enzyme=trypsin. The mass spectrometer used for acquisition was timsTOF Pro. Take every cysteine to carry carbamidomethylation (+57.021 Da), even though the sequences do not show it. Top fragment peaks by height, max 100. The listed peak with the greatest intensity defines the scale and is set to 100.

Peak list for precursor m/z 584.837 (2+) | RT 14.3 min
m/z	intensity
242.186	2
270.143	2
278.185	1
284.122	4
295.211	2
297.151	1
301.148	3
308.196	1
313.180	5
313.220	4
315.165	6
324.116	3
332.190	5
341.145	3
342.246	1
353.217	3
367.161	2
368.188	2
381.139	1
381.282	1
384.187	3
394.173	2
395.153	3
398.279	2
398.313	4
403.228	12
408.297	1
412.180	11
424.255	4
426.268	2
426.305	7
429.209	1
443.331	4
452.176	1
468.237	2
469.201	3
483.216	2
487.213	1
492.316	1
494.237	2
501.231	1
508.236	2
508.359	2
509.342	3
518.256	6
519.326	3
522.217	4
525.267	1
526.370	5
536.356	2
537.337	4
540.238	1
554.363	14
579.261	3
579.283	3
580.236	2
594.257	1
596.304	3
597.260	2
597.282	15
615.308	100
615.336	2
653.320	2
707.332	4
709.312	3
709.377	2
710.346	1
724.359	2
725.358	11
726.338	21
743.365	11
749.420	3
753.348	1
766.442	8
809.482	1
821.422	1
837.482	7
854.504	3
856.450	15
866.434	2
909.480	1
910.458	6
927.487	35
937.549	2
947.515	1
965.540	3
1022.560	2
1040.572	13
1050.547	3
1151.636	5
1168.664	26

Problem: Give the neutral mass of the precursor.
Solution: It comes to 1167.659 Da, via (m/z − 1.00728) × 2.

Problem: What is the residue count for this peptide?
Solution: The peptide is 11 residues long.

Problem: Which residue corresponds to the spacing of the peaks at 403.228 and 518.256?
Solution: The two peaks differ by 115.028; this matches aspartate (D), residue mass 115.027.

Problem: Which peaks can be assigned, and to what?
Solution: {"y(3)": 332.190, "y(4)": 403.228, "y(5)": 518.256, "y(6)": 615.308, "y(7)": 743.365, "y(8)": 856.450, "y(9)": 927.487, "y(10)": 1040.572, "b(2)": 242.186, "b(3)": 313.220, "b(4)": 426.305, "b(5)": 554.363, "b(7)": 766.442, "b(8)": 837.482, "b(9)": 965.540, "b(10)": 1022.560, "y(3)-NH3": 315.165, "y(5)-NH3": 501.231, "y(7)-H2O": 725.358, "y(7)-NH3": 726.338, "y(9)-H2O": 909.480, "y(9)-NH3": 910.458, "b(3)-H2O": 295.211, "b(4)-H2O": 408.297, "b(5)-H2O": 536.356, "b(5)-NH3": 537.337, "b(7)-NH3": 749.420, "a(4)": 398.313, "a(5)": 526.370, "a(8)": 809.482, "a(9)": 937.549, "precursor": 1168.664, "int(PDA)": 284.122, "int(QPD)": 341.145, "int(QPDA)": 412.180, "int(LALQ)": 426.268, "int(PDAQG)": 469.201}

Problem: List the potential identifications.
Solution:
1) KLALQPDAQGK 0.99

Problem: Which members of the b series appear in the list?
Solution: b2, b3, b4, b5, b7, b8, b9 and b10.

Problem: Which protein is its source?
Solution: Alpha-1-antitrypsin homolog (LOC113121172, A0A6P6RNI1, Carassius auratus), residues 73 to 83; the same sequence is also encoded elsewhere (other genes: 1).

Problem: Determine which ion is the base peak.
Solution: The ion at m/z 615.308 is y(6), corresponding to the last 6 residues (PDAQGK), charge 1+.

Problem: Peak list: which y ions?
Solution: y3, y4, y5, y6, y7, y8, y9 and y10.